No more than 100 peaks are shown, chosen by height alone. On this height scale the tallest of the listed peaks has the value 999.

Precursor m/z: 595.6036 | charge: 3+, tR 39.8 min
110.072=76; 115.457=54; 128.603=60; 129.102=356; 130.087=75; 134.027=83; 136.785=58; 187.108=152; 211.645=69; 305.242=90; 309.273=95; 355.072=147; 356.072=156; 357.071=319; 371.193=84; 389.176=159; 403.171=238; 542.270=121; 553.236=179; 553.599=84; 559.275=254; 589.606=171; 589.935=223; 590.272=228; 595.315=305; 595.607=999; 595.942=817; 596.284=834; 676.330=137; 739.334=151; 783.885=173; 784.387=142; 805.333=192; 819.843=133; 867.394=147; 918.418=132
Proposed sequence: C[Carboxymethyl]GSKAYHLQK[Carboxymethyl]STC[Carboxymethyl]GK
Probability correct: 75%
Fragment ions: 553.236 -> y5 | 739.334 -> y6 | 867.394 -> y7 | 559.275 -> y9^2 | 676.330 -> y11^2 | 783.885 -> y13^2 | 805.333 -> b7 | 403.171 -> b7^2 | 918.418 -> b8 | 819.843 -> b14^2 | 129.102 -> y1-H2O | 130.087 -> y1-NH3 | 187.108 -> y2-NH3 | 134.027 -> a1 | 589.606 -> parent-H2O^3 | 589.935 -> parent-NH3^3 | 595.607 -> parent^3 | 110.072 -> imm H | 590.272 -> parent-NH3^3 M+1 | 595.942 -> parent^3 M+1 | 784.387 -> y13^2 M+1

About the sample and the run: The sample is from Homo sapiens. Proteolytic enzyme: trypsin. MS instrument: Orbitrap Fusion.